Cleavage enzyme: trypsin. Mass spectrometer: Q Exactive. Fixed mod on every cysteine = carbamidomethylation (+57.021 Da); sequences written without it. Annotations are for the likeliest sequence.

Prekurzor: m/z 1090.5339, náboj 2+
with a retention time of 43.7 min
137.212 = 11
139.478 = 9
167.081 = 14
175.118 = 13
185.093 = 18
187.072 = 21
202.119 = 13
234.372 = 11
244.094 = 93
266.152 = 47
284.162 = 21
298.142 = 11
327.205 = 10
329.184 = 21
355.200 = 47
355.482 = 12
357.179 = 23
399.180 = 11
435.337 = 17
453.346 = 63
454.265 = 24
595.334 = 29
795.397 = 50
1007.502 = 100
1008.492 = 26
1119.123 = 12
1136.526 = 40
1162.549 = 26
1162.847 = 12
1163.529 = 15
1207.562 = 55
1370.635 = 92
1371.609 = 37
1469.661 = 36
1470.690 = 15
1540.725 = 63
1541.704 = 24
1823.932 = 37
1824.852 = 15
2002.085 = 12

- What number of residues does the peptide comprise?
  Residues: 21.

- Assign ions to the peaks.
  175.118 is y1 +R, 595.334 is y5, 795.397 is y7 +AE, 1007.502 is y9 +PD, 1136.526 is y10 +E, 1207.562 is y11 +A, 1370.635 is y12 +Y, 1540.725 is y14 +AV, 187.072 is b2 +DA, 244.094 is b3 +G, 357.179 is b4 +L, 329.184 is a4, 167.081 is PS-H2O internal, 185.093 is PS internal, 266.152 is PSV-H2O internal, 284.162 is PSV internal, 298.142 is AEP internal, 355.200 is GLPS internal, 454.265 is PSVAV internal

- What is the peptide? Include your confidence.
  DAGLPSVAVYAEPDAESPHVR
Certainty: 99%

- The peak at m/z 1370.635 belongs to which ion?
  m/z 1370.635 is assigned as y12, that is, the last 12 residues (YAEPDAESPHVR), charge 1+.

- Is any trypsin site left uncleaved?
  It has none.